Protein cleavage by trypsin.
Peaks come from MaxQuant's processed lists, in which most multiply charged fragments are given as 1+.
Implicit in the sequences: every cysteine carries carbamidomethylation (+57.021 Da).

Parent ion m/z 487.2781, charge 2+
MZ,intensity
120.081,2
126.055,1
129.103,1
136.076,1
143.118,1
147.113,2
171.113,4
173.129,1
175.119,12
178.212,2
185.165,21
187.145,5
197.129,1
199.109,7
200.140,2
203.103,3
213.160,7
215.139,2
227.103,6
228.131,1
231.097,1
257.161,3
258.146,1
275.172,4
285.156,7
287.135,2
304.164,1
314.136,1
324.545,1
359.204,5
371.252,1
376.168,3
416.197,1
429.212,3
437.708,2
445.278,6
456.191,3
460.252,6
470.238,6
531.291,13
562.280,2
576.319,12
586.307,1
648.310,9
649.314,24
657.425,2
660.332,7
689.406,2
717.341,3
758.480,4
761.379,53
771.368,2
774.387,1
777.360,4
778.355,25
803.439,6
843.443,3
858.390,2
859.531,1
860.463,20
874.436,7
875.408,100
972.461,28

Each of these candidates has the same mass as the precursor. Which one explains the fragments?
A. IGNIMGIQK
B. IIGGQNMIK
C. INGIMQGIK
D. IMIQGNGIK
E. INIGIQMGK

Answer: A

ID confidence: 0.99
Assigned peaks: 147.113 y1, 275.172 y2, 445.278 y4, 576.319 y5, 689.406 y6, 803.439 y7, 860.463 y8, 171.113 b2, 285.156 b3, 586.307 b6, 129.103 y1-H2O, 258.146 y2-NH3, 843.443 y8-NH3, 143.118 a2, 257.161 a3